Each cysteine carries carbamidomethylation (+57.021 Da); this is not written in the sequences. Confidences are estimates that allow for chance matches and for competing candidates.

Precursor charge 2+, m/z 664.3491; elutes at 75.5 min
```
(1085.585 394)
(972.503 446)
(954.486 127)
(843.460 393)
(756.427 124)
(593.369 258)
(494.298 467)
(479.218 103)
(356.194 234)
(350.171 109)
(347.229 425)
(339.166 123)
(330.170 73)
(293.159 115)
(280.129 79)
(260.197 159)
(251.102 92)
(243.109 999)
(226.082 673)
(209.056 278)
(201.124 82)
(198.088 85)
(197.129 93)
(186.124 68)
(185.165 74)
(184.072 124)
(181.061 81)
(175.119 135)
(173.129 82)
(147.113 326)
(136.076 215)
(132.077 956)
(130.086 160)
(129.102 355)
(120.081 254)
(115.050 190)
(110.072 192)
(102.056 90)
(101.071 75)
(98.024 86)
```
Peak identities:
| m/z | ion |
|---|---|
| 147.113 | y1 |
| 260.197 | y2 |
| 347.229 | y3 |
| 494.298 | y4 |
| 593.369 | y5 |
| 756.427 | y6 |
| 843.460 | y7 |
| 972.503 | y8 |
| 1085.585 | y9 |
| 243.109 | b2 |
| 356.194 | b3 |
| 129.102 | y1-H2O |
| 130.086 | y1-NH3 |
| 954.486 | y8-H2O |
| 226.082 | b2-NH3 |
| 339.166 | b3-NH3 |
| 173.129 | int. SL-CO |
| 201.124 | int. SL |
| 251.102 | int. SY |
| 350.171 | int. SYV |
| 101.071 | imm. Q |
| 102.056 | imm. E |
| 120.081 | imm. F |
| 136.076 | imm. Y |
Sequence: NQLESYVFSLK (very strong)
Chemical formula: C61H94N14O19
Calculated mass: 1326.6820 Da
Precursor error: +1.3 ppm
Intensity explained: 71%
Bond coverage: 9 of 10
From protein: Heat shock protein 70 (DPMN_108424, A0A9D4K8H8)

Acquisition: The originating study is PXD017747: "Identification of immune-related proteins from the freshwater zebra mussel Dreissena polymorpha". The sample material stems from Dreissena polymorpha. Enzyme used for proteolysis: trypsin. Recorded on Q Exactive HF.